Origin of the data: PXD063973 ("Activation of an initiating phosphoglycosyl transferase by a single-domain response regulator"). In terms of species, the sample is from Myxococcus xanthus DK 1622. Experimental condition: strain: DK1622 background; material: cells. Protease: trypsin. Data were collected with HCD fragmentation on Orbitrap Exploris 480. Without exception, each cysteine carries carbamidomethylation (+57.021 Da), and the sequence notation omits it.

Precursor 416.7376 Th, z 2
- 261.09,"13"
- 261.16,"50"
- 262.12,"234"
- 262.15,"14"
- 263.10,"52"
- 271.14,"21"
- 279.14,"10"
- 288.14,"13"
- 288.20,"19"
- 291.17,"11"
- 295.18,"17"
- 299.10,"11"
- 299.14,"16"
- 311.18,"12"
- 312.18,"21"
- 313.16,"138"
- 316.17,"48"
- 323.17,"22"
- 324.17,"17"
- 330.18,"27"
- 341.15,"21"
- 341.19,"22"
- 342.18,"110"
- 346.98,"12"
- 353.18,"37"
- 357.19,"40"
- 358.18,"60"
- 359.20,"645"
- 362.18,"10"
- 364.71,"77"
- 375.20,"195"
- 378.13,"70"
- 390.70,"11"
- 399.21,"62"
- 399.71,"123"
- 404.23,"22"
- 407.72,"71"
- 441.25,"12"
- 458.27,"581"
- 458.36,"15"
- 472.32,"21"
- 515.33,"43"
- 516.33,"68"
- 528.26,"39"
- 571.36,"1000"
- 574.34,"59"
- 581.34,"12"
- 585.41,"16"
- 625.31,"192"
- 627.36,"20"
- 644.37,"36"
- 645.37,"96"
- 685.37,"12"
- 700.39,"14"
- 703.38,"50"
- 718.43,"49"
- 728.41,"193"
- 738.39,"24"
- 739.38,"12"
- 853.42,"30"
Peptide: NFLVPSR
P(correct): 99%
Next best: none found
Bond coverage: 5 of 6 | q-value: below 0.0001 | Source protein: Aspartate--tRNA(Asp/Asn) ligase (aspS, Q1D3C3) | Taxon: Myxococcus xanthus | Measured neutral mass: 831.461 Da
Matched peaks: 262.15 y2, 359.20 y3, 458.27 y4, 571.36 y5, 718.43 y6, 262.12 b2, 375.20 b3, 341.19 y3-H2O, 342.18 y3-NH3, 441.25 y4-NH3, 357.19 b3-H2O, 358.18 b3-NH3, 261.16 internal-FL
Likely also present: MDFDLPESHR [z=3] - 312.18 y2, 399.21 y3, 528.26 y4, 625.31 y5, 738.39 y6, 853.42 y7